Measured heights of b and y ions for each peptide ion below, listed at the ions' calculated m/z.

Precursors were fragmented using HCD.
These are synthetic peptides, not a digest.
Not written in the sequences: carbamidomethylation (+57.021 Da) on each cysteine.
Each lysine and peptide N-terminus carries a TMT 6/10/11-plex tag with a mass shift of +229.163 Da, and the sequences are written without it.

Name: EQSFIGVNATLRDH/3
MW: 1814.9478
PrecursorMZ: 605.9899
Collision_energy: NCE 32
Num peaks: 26
156.0768 340 y(1)
271.1037 40 y(2)
321.1719 60 y(5)²⁺
356.6905 80 y(6)²⁺
359.2128 40 b(1)
413.7119 190 y(7)²⁺
427.2048 70 y(3)
463.2462 70 y(8)²⁺
487.2714 90 b(2)
491.7569 100 y(9)²⁺
540.2889 170 y(4)
548.2989 40 y(10)²⁺
574.3034 470 b(3)
641.3365 370 y(5)
712.3737 290 y(6)
721.3718 999 b(4)
773.4330 20 b(12)²⁺
826.4166 689 y(7)
830.9464 160 b(13)²⁺
834.4559 300 b(5)
891.4774 849 b(6)
925.4850 70 y(8)
982.5065 400 y(9)
990.5458 110 b(7)
1095.5906 40 y(10)
1104.5887 20 b(8)

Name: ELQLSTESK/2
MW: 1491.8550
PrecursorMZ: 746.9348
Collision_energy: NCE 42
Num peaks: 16
359.2128 999 b(1)
376.2757 250 y(1)
463.3078 300 y(2)
472.2969 460 b(2)
592.3503 100 y(3)
600.3555 609 b(3)
693.3980 100 y(4)
713.4395 140 b(4)
780.4301 190 y(5)
800.4716 70 b(5)
893.5141 90 y(6)
901.5192 30 b(6)
1021.5727 30 y(7)
1030.5618 30 b(7)
1117.5939 10 b(8)
1134.6567 30 y(8)

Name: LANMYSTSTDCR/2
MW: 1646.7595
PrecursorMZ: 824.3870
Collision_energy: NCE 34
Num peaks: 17
175.1190 100 y(1)
335.1496 999 y(2)
343.2543 110 b(1)
414.2914 70 b(2)
450.1765 50 y(3)
528.3343 80 b(3)
659.3748 90 b(4)
822.4381 70 b(5)
826.3359 20 y(7)
909.4702 50 b(6)
1010.5178 30 b(7)
1097.5498 10 b(8)
1120.4398 10 y(9)
1198.5975 30 b(9)
1234.4827 30 y(10)
1305.5198 60 y(11)
1313.6245 210 b(10)

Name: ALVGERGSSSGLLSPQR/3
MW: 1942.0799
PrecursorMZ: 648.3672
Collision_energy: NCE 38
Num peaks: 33
175.1190 852 y(1)
301.2073 305 b(1)
303.1775 32 y(2)
400.2303 337 y(3)
414.2914 368 b(2)
428.2661 337 b(6)²⁺
456.7769 63 b(7)²⁺
487.2623 379 y(4)
500.2929 53 b(8)²⁺
513.3598 337 b(3)
543.8089 63 b(9)²⁺
570.3813 221 b(4)
587.3249 53 b(10)²⁺
600.3464 379 y(5)
615.8356 410 b(11)²⁺
622.8389 389 y(12)²⁺
672.3777 999 b(12)²⁺
687.3602 42 y(13)²⁺
699.4238 337 b(5)
713.4304 116 y(6)
715.8710 147 y(14)²⁺
728.9197 694 b(13)²⁺
765.4052 200 y(15)²⁺
770.4519 284 y(7)
772.4357 810 b(14)²⁺
820.9621 42 b(15)²⁺
821.9472 337 y(16)²⁺
857.4839 442 y(8)
884.9914 358 b(16)²⁺
944.5160 158 y(9)
1031.5480 74 y(10)
1088.5695 231 y(11)
1343.7480 32 b(12)

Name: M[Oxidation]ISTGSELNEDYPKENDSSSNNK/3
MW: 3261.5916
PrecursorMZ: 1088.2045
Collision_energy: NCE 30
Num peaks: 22
376.2757 143 y(1)
377.2056 143 b(1)
490.2897 95 b(2)
691.3936 48 y(4)
778.4257 48 y(5)
839.4440 523 y(11)²⁺
865.4577 476 y(6)
920.9757 999 y(12)²⁺
951.4655 95 b(7)
978.4892 95 y(13)²⁺
980.4846 48 y(7)
1064.5496 48 b(8)
1094.5276 95 y(8)
1100.0320 48 y(15)²⁺
1156.5740 48 y(16)²⁺
1199.5779 95 b(17)²⁺
1223.5702 48 y(9)
1293.1219 95 y(19)²⁺
1387.1473 95 b(21)²⁺
1422.6620 190 b(11)
1443.7039 48 y(22)²⁺
1677.8809 95 y(11)

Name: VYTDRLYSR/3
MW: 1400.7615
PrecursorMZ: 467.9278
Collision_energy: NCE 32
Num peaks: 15
175.1190 370 y(1)
262.1510 74 y(2)
329.2386 222 b(1)
347.7034 999 y(5)²⁺
405.2169 296 y(6)²⁺
425.2143 185 y(3)
432.7425 185 b(5)²⁺
489.2845 37 b(6)²⁺
492.3019 259 b(2)
537.2723 111 y(8)²⁺
538.2984 407 y(4)
570.8162 111 b(7)²⁺
593.3496 148 b(3)
614.3322 185 b(8)²⁺
708.3766 481 b(4)